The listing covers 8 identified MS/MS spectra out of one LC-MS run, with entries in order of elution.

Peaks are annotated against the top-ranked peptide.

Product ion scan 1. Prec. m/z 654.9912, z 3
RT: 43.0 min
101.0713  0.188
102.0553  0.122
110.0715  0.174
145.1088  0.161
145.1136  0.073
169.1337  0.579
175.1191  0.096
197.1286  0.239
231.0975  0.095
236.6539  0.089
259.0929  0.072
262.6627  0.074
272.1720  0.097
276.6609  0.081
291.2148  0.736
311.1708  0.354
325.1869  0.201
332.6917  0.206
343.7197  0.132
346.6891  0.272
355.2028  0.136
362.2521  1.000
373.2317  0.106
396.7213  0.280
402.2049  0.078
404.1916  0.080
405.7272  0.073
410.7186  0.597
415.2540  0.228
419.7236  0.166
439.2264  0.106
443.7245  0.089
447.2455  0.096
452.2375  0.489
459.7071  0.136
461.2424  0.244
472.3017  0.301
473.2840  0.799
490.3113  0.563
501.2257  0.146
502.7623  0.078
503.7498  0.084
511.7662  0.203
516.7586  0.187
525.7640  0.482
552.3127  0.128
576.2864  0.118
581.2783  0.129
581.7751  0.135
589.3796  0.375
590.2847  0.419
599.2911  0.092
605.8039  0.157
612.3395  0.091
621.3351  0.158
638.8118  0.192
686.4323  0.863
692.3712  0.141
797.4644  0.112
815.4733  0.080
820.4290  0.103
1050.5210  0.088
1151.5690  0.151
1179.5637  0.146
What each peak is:
291.2148  y1
362.2521  y2
490.3113  y3
589.3796  y4
686.4323  y5
343.7197  y5 2+
815.4733  y6
415.2540  b2
552.3127  b3
276.6609  b3 2+
459.7071  b6 2+
472.3017  y3-H2O
473.2840  y3-NH3
797.4644  y6-H2O
621.3351  b4-H3PO4
311.1708  b4-H3PO4 2+
692.3712  b5-H3PO4
346.6891  b5-H3PO4 2+
820.4290  b6-H3PO4
410.7186  b6-H3PO4 2+
461.2424  b7-H3PO4 2+
501.2257  b7-H2O 2+
1050.5210  b8-H3PO4
525.7640  b8-H3PO4 2+
1179.5637  b9-H3PO4
590.2847  b9-H3PO4 2+
638.8118  b10-H3PO4 2+
169.1337  internal PV-CO
197.1286  internal PV
231.0975  internal TE
259.0929  internal EE
325.1869  internal PVQ
101.0713  Q immonium
102.0553  E immonium
110.0715  H immonium
145.1088  whole tag
Peptide: (+144.10)-NRHS(+79.97)AQTEEPVQAK(+144.10) 99%
PTMs: an iTRAQ 4-plex tag on the N-terminus, phosphorylation on S4 and an iTRAQ 4-plex tag on K14 | Monoisotopic mass: 1961.9564 Da | Bond coverage: 9 of 13 | Protein: Pericentriolar material 1 protein (Pcm1, Q9R0L6) | Species: Mus musculus

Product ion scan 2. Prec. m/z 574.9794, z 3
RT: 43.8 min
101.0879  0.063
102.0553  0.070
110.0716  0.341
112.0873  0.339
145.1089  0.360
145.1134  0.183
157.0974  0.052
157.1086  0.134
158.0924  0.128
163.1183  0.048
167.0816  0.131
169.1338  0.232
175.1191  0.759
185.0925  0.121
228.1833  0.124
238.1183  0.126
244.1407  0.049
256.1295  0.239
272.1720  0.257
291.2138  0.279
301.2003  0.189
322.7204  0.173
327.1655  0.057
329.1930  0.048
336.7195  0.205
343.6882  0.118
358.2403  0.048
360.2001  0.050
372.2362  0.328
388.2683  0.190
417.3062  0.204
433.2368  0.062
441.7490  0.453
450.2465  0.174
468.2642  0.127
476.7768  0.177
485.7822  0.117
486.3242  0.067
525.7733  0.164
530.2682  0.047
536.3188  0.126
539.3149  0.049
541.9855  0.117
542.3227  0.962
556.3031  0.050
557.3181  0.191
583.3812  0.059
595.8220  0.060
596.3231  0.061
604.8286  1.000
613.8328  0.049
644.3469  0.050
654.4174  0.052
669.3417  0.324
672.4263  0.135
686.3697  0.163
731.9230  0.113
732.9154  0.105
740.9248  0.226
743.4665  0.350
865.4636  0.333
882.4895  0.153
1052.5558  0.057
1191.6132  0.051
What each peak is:
175.1191  y1
417.3062  b1
301.2003  b3 2+
672.4263  b4
336.7195  b4 2+
743.4665  b5
372.2362  b5 2+
157.1086  y1-H2O
158.0924  y1-NH3
244.1407  y2-H3PO4
686.3697  y6-H3PO4
343.6882  y6-H3PO4 2+
882.4895  y8-H3PO4
441.7490  y8-H3PO4 2+
556.3031  y11-H3PO4 2+
604.8286  y12-H3PO4 2+
583.3812  b3-H2O
654.4174  b4-H2O
542.3227  precursor-H3PO4 3+
157.0974  internal PS-CO
167.0816  internal PS-H2O
185.0925  internal PS
238.1183  internal PSA-H2O
256.1295  internal PSA
327.1655  internal PSAA
112.0873  R-NH3 immonium
145.1089  whole tag
Peptide: (+144.10)-K(+144.10)PSAAPVSAQRS(+79.97)R 95%
PTMs: an iTRAQ 4-plex tag on the N-terminus, an iTRAQ 4-plex tag on K1 and phosphorylation on S12 | Monoisotopic mass: 1721.9182 Da | Bond coverage: 5 of 12 | Protein: BRCA1-associated protein (Brap, Q99MP8) | Species: Mus musculus

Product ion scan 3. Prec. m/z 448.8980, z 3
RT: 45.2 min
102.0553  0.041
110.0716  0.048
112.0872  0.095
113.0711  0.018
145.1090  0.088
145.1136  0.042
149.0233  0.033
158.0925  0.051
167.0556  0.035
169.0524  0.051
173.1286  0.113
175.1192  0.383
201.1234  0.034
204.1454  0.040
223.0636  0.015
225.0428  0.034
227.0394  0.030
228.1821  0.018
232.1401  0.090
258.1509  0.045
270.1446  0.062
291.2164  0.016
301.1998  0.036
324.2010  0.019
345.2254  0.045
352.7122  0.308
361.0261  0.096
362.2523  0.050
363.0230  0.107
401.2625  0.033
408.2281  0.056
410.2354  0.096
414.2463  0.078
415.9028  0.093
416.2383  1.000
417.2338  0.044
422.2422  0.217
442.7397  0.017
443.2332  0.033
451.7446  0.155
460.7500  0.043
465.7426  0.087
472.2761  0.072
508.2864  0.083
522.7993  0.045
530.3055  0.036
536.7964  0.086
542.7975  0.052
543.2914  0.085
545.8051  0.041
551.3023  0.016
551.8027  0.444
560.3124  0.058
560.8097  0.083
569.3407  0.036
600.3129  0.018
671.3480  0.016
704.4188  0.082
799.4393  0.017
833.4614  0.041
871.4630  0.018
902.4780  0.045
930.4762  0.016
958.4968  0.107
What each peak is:
175.1192  y1
324.2010  y4 2+
704.4188  y5
352.7122  y5 2+
833.4614  y6
417.2338  y6 2+
232.1401  b1
345.2254  b2
158.0925  y1-NH3
408.2281  y6-H2O 2+
902.4780  y7-H3PO4
451.7446  y7-H3PO4 2+
508.2864  y8-H3PO4 2+
414.2463  b3-H3PO4
543.2914  b4-H3PO4
600.3129  b5-H3PO4
671.3480  b6-H3PO4
472.2761  b7-H3PO4 2+
536.7964  b8-H3PO4 2+
204.1454  a1
416.2383  precursor-H3PO4 3+
401.2625  internal GAK(+144.10)
530.3055  internal EGAK(+144.10)
102.0553  E immonium
112.0872  R-NH3 immonium
145.1090  whole tag
Peptide: (+144.10)-SLS(+79.97)EGAK(+144.10)ER 99%
PTMs: an iTRAQ 4-plex tag on the N-terminus, phosphorylation on S3 and an iTRAQ 4-plex tag on K7 | Monoisotopic mass: 1343.6690 Da | Bond coverage: 6 of 8 | Protein: Rootletin (Crocc, Q8CJ40) | Species: Mus musculus

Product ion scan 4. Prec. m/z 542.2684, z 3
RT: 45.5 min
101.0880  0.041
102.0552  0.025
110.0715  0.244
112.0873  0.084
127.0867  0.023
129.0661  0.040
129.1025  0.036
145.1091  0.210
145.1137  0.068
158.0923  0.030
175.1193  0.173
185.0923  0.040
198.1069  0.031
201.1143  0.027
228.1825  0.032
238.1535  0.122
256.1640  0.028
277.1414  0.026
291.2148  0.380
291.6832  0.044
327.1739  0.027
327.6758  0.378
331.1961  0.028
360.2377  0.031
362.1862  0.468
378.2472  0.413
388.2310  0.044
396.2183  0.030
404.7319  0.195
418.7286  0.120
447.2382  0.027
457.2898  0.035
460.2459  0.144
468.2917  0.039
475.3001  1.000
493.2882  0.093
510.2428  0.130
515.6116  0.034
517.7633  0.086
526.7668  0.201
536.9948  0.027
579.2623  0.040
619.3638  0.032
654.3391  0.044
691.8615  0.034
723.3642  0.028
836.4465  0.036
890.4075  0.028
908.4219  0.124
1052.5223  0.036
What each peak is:
291.2148  y1
378.2472  y2
475.3001  y3
238.1535  y3 2+
654.3391  b4
327.6758  b4 2+
360.2377  y2-H2O
457.2898  y3-H2O
723.3642  b5-H3PO4
362.1862  b5-H3PO4 2+
836.4465  b6-H3PO4
418.7286  b6-H3PO4 2+
1052.5223  b8-H3PO4
526.7668  b8-H3PO4 2+
185.0923  internal PS
110.0715  H immonium
112.0873  R-NH3 immonium
145.1091  whole tag
Peptide: (+144.10)-HRTDS(+79.97)LTDPSK(+144.10) 99%
PTMs: an iTRAQ 4-plex tag on the N-terminus, phosphorylation on S5 and an iTRAQ 4-plex tag on K11 | Monoisotopic mass: 1623.7861 Da | Bond coverage: 4 of 10 | Protein: Circadian locomoter output cycles protein kaput (Clock, O08785) | Species: Mus musculus

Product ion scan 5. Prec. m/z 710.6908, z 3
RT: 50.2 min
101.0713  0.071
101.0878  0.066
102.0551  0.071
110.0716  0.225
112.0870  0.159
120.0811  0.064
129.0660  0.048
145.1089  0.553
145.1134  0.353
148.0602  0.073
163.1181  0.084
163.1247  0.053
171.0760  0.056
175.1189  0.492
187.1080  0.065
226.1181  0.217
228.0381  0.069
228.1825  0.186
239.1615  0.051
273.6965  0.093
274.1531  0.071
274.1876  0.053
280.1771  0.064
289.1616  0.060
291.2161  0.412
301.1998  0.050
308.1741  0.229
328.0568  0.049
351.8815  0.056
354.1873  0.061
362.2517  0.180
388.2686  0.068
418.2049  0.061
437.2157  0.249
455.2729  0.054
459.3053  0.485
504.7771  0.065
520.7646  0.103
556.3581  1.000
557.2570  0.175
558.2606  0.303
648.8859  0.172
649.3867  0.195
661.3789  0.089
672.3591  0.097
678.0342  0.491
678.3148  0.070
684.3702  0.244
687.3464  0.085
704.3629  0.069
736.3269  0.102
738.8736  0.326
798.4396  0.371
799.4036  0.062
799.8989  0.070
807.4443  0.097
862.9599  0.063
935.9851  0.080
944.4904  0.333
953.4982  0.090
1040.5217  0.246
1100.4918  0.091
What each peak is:
291.2161  y1
362.2517  y2
459.3053  y3
556.3581  y4
308.1741  b1
437.2157  b2
736.3269  b5
704.3629  b9 2+
274.1876  y1-NH3
455.2729  y7-H3PO4 2+
648.8859  y9-H3PO4 2+
798.4396  y12-H3PO4 2+
862.9599  y13-H3PO4 2+
738.8736  b10-H3PO4 2+
280.1771  a1
678.0342  precursor-H3PO4 3+
687.3464  internal PSDK(+144.10)D
101.0713  Q immonium
102.0551  E immonium
112.0870  R-NH3 immonium
145.1089  whole tag
649.3867  y9-H3PO4 2+ iso1
Peptide: (+144.10)-YEPSDK(+144.10)DRQS(+79.97)PPAK(+144.10) 99%
PTMs: an iTRAQ 4-plex tag on the N-terminus, an iTRAQ 4-plex tag on K6, phosphorylation on S10 and an iTRAQ 4-plex tag on K14 | Monoisotopic mass: 2129.0520 Da | Bond coverage: 8 of 13 | Protein: Zinc finger CCCH domain-containing protein 18 (Zc3h18, Q0P678) | Species: Mus musculus

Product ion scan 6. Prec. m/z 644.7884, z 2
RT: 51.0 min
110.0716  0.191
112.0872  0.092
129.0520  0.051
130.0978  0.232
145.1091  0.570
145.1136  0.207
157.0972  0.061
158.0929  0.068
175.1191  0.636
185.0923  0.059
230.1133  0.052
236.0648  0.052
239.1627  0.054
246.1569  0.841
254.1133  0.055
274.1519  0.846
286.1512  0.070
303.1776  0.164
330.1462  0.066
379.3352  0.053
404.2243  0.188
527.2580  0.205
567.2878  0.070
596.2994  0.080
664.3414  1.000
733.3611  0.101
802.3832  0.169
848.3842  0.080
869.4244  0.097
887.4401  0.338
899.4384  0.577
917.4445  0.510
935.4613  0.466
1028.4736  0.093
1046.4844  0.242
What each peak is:
175.1191  y1
303.1776  y2
404.2243  y3
567.2878  y4
664.3414  y5
274.1519  b1
158.0929  y1-NH3
286.1512  y2-NH3
733.3611  y6-H3PO4
917.4445  y8-H3PO4
527.2580  b4-H3PO4
246.1569  a1
157.0972  internal PS-CO
185.0923  internal PS
230.1133  internal TQ
112.0872  R-NH3 immonium
145.1091  whole tag
Peptide: (+144.10)-EPSS(+79.97)PYTQR 85%; or (+144.10)-EPS(+79.97)SPYTQR 10%
PTMs: an iTRAQ 4-plex tag on the N-terminus and phosphorylation on S4 | Monoisotopic mass: 1287.5618 Da | Bond coverage: 6 of 8 | Protein: Terminal nucleotidyltransferase 4A (Tent4a, Q6PB75) | Species: Mus musculus

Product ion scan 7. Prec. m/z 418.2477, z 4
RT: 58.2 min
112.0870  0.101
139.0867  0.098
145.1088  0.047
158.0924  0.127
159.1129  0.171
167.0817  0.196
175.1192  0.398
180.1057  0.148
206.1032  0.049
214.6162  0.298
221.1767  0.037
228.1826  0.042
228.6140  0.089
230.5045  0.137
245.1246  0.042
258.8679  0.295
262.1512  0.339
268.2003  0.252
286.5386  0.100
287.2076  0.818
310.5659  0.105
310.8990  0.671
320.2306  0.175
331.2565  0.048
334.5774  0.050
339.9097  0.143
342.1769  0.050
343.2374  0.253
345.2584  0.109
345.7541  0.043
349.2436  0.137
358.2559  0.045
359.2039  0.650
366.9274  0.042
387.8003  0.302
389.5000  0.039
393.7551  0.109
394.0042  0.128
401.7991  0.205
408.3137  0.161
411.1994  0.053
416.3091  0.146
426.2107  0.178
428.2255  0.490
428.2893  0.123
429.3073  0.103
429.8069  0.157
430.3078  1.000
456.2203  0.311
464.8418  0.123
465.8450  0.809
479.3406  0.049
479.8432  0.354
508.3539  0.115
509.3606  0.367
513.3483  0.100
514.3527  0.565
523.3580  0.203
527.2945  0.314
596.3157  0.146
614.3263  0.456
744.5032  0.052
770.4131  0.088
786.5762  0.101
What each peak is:
175.1192  y1
262.1512  y2
359.2039  y3
180.1057  y3 2+
345.2584  b2 2+
230.5045  b2 3+
401.7991  b3 2+
268.2003  b3 3+
430.3078  b4 2+
287.2076  b4 3+
479.8432  b5 2+
320.2306  b5 3+
523.3580  b6 2+
349.2436  b6 3+
158.0924  y1-NH3
245.1246  y2-NH3
342.1769  y3-NH3
428.2255  y4-H3PO4
214.6162  y4-H3PO4 2+
527.2945  y5-H3PO4
614.3263  y6-H3PO4
770.4131  y8-H3PO4
514.3527  b6-H2O 2+
393.7551  precursor-H3PO4 4+
112.0870  R-NH3 immonium
145.1088  whole tag
394.0042  precursor-H3PO4 4+ iso1
Peptide: (+144.10)-K(+144.10)K(+144.10)LGVSVS(+79.97)PSR 99%
PTMs: an iTRAQ 4-plex tag on the N-terminus, an iTRAQ 4-plex tag on K1, an iTRAQ 4-plex tag on K2 and phosphorylation on S8 | Monoisotopic mass: 1668.9653 Da | Bond coverage: 8 of 10 | Protein: Zinc finger CCCH domain-containing protein 18 (Zc3h18, Q0P678) | Species: Mus musculus

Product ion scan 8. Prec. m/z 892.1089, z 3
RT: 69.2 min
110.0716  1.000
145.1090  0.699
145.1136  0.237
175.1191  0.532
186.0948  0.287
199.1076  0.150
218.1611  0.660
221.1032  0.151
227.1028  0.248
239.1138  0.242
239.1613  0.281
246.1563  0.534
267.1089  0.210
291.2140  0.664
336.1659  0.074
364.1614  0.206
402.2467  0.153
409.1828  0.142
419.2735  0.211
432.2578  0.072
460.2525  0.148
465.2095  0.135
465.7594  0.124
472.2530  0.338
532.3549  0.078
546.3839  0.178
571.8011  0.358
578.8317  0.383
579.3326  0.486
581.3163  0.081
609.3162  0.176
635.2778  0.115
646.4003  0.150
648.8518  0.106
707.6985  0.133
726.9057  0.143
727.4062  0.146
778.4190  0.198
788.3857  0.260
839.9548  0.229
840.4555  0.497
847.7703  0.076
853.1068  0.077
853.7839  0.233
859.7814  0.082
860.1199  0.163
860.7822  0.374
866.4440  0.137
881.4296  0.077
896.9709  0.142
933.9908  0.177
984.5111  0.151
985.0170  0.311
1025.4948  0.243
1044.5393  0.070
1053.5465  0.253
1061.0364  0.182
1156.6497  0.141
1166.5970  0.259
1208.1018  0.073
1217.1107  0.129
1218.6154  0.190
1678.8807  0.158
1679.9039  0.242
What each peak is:
291.2140  y1
419.2735  y2
532.3549  y3
646.4003  y4
1156.6497  y8
578.8317  y8 2+
246.1563  b1
472.2530  b3
609.3162  b4
402.2467  y2-NH3
726.9057  y11-H3PO4 2+
1678.8807  y13-H3PO4
839.9548  y13-H3PO4 2+
933.9908  y15-H3PO4 2+
984.5111  y16-H3PO4 2+
218.1611  a1
581.3163  a4
364.1614  internal PEH
465.2095  internal PEHT
110.0716  H immonium
145.1090  whole tag
579.3326  y8 2+ iso1
727.4062  y11-H3PO4 2+ iso1
985.0170  y16-H3PO4 2+ iso1
Peptide: (+144.10)-TPEHTSTPELNS(+79.97)PQRENLQK(+144.10) 95%
PTMs: an iTRAQ 4-plex tag on the N-terminus, phosphorylation on S12 and an iTRAQ 4-plex tag on K20 | Monoisotopic mass: 2673.3003 Da | Bond coverage: 8 of 19 | Protein: WD repeat and coiled-coil-containing protein (Wdcp, Q6NV72) | Species: Mus musculus

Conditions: Sample species: Mus musculus. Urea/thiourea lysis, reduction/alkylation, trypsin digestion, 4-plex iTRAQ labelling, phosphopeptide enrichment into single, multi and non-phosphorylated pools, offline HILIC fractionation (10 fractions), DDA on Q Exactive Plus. Conditions of this sample: material: primary astrocytes; extract: singly phosphorylated peptides; fraction: 2. Digestion protease: trypsin.